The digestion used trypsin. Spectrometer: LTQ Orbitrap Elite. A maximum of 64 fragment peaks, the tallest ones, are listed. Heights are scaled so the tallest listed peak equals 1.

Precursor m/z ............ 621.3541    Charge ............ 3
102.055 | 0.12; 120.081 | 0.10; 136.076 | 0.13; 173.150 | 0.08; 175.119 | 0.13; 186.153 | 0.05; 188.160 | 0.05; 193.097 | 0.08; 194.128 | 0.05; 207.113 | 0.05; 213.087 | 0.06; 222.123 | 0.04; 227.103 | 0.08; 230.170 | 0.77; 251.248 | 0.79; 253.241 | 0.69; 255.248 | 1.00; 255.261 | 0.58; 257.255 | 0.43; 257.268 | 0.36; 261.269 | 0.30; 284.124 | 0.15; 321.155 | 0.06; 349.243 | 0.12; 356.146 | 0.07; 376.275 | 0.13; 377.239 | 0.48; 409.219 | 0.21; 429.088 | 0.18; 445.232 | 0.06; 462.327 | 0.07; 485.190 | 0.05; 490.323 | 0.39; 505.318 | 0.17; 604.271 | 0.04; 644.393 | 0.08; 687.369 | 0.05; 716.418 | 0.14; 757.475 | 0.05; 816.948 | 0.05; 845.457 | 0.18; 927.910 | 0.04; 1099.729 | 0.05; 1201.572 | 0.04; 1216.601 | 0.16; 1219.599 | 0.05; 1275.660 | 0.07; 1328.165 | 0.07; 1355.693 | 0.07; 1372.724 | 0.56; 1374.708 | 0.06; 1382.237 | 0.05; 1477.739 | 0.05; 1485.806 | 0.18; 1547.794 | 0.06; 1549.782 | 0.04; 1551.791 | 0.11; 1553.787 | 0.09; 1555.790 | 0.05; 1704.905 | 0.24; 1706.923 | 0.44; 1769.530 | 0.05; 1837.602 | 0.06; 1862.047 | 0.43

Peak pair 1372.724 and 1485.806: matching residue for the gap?
The residue mass of leucine or isoleucine (L/I) is 113.084, which matches the gap of 113.082.

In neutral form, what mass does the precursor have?
1861.040 Da = 3 × (m/z − 1.00728).

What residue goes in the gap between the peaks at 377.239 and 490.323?
gap=113.084; residue=leucine or isoleucine (L/I); residue mass=113.084

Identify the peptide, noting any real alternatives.
[TMT6plex]-FLPEEENLREK[TMT6plex] [0.99]

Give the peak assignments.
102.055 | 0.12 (Imm-E); 120.081 | 0.10 (Imm-F); 136.076 | 0.13 (?); 173.150 | 0.08 (?); 175.119 | 0.13 (?); 186.153 | 0.05 (?); 188.160 | 0.05 (?); 193.097 | 0.08 (?); 194.128 | 0.05 (?); 207.113 | 0.05 (?); 213.087 | 0.06 (?); 222.123 | 0.04 (?); 227.103 | 0.08 (?); 230.170 | 0.77 (tag ion); 251.248 | 0.79 (?); 253.241 | 0.69 (?); 255.248 | 1.00 (?); 255.261 | 0.58 (?); 257.255 | 0.43 (?); 257.268 | 0.36 (?); 261.269 | 0.30 (?); 284.124 | 0.15 (?); 321.155 | 0.06 (?); 349.243 | 0.12 (a1); 356.146 | 0.07 (int PEE); 376.275 | 0.13 (y1); 377.239 | 0.48 (b1); 409.219 | 0.21 (?); 429.088 | 0.18 (?); 445.232 | 0.06 (?); 462.327 | 0.07 (a2); 485.190 | 0.05 (int PEEE); 490.323 | 0.39 (b2); 505.318 | 0.17 (y2); 604.271 | 0.04 (?); 644.393 | 0.08 (y3-NH3); 687.369 | 0.05 (?); 716.418 | 0.14 (b4); 757.475 | 0.05 (y4-NH3); 816.948 | 0.05 (?); 845.457 | 0.18 (b5); 927.910 | 0.04 (?); 1099.729 | 0.05 (?); 1201.572 | 0.04 (?); 1216.601 | 0.16 (?); 1219.599 | 0.05 (?); 1275.660 | 0.07 (?); 1328.165 | 0.07 (?); 1355.693 | 0.07 (y9-NH3); 1372.724 | 0.56 (y9); 1374.708 | 0.06 (?); 1382.237 | 0.05 (?); 1477.739 | 0.05 (?); 1485.806 | 0.18 (y10); 1547.794 | 0.06 (?); 1549.782 | 0.04 (?); 1551.791 | 0.11 (?); 1553.787 | 0.09 (?); 1555.790 | 0.05 (?); 1704.905 | 0.24 (?); 1706.923 | 0.44 (?); 1769.530 | 0.05 (?); 1837.602 | 0.06 (?); 1862.047 | 0.43 (p)

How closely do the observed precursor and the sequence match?
Error in ppm: +2.9 (calculated m/z 621.3523).